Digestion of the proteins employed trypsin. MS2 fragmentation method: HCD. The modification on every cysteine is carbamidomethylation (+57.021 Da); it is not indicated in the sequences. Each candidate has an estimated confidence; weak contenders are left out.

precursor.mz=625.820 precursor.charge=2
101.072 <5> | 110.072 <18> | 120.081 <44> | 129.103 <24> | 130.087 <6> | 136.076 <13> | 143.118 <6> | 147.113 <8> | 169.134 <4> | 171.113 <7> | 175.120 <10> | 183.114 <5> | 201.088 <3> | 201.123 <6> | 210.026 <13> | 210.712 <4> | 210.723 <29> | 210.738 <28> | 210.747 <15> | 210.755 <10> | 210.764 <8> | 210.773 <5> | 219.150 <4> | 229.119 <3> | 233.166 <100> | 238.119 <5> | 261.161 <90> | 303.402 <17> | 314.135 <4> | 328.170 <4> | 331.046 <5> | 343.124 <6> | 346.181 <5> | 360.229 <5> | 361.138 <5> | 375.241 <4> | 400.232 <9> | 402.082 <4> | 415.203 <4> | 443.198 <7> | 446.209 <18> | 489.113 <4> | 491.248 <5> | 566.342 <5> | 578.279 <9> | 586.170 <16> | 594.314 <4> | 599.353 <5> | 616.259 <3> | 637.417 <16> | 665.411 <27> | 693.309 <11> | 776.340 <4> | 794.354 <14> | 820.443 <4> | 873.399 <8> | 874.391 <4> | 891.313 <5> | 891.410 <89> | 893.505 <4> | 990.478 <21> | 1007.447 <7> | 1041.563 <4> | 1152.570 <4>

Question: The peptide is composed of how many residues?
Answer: Length: 11 residues.

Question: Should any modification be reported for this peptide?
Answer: No, nothing to report.

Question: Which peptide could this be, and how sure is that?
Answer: FIVPTDSSQEK
Posterior probability: 99%
Close rivals: none found

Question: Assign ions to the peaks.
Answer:
147.113  y1
491.248  y4
578.279  y5
693.309  y6
794.354  y7
891.410  y8
446.209  y8++
990.478  y9
261.161  b2
360.229  b3
129.103  y1-H2O
130.087  y1-NH3
776.340  y7-H2O
873.399  y8-H2O
233.166  a2
314.135  int(PTD)
616.259  int(PTDSSQ)
101.072  imm. Q
120.081  imm. F

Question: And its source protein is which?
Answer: GM01519p (Pld3, Q9VIF2), residues 411 to 421.

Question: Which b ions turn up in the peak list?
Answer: b2 and b3.

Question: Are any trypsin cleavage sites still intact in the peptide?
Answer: None.

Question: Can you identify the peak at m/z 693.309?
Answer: m/z: 693.309 | Ion: y6 | Description: the last 6 residues (DSSQEK), charge 1+